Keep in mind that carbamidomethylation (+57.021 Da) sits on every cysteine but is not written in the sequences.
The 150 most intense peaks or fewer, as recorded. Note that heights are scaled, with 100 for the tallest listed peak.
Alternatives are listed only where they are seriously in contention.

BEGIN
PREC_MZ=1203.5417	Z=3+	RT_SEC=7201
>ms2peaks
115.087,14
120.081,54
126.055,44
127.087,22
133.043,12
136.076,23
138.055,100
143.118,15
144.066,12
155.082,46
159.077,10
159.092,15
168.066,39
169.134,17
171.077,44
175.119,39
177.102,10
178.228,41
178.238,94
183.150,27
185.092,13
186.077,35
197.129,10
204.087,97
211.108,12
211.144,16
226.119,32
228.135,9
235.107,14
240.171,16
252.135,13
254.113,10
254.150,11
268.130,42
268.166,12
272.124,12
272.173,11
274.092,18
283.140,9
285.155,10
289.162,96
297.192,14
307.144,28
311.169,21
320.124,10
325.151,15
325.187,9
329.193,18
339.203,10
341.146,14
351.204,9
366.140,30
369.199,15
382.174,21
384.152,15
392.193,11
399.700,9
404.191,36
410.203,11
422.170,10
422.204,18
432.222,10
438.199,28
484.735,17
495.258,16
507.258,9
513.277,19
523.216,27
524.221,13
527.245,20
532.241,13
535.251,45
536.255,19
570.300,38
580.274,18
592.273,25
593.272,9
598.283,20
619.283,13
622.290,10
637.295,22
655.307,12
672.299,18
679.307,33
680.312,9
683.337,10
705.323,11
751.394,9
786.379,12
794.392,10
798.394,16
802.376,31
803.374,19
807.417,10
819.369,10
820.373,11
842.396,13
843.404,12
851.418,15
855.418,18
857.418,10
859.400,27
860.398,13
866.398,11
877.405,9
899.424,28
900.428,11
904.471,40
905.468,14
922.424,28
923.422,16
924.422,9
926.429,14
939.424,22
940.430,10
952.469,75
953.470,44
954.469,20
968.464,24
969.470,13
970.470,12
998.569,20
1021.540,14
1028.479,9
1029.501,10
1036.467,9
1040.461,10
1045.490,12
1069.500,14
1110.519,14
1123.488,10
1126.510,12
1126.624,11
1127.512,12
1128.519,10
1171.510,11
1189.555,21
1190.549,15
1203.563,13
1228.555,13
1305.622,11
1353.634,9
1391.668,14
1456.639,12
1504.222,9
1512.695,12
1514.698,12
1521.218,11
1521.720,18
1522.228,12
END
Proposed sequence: GEGPIWLDNLHCTGNEATLAACTSNGWGVTDCK[Label:2H(4)]
Reliability: low, 60%
Not ruled out: nothing close
Observed mass: 3607.603 Da
Annotated peaks: 899.424 -> y17-18(2+) | 311.169 -> y2 | 527.245 -> y4 | 159.092 -> immonium W | 926.429 -> y8 | 341.146 -> b4 | 1228.555 -> y11 | 133.043 -> immonium C(cam) | 159.077 -> a2 | 683.337 -> y6 | 622.290 -> b6-18

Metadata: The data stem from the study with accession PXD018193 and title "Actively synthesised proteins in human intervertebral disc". Species: Homo sapiens. Disc explants cultured 7 days in hypoxia with Arg6/Lys4 SILAC medium; pulverised, GuHCl extraction, ethanol precipitation, TCEP/iodoacetamide, Trypsin/LysC digestion; nanoLC C18 50 cm, Orbitrap Fusion Lumos positive DDA HCD. The sample: material: annulus fibrosus; clinical group: adolescent idiopathic scoliosis (young, non-degenerated); treatment: ex vivo explant culture with heavy arginine and lysine in hypoxia (1% oxygen); time: 7 days; medium: arginine- and lysine-free alpha-MEM with 10% dialysed FBS, Arg6 and Lys4. Digested with trypsin. Instrument used: Orbitrap Fusion Lumos. Fragmentation used: HCD.